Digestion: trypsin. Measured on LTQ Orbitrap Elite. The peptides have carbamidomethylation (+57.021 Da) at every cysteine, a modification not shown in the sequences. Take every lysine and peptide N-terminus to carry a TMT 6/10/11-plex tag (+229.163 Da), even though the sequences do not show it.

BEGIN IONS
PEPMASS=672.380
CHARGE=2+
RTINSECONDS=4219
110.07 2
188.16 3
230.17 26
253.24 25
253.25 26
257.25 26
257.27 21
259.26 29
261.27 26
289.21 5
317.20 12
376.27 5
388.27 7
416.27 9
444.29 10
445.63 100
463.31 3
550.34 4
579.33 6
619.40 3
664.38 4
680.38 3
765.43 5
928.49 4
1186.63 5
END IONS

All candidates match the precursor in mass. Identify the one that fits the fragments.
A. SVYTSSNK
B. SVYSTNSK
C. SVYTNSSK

Best fit: C

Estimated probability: 0.99
Ions assigned: y1 (376.27), y2 (463.31), y3 (550.34), y4 (664.38), y5 (765.43), y6 (928.49), b1 (317.20), b2 (416.27), b3 (579.33), b4 (680.38), a1 (289.21), a2 (388.27), whole tag (230.17)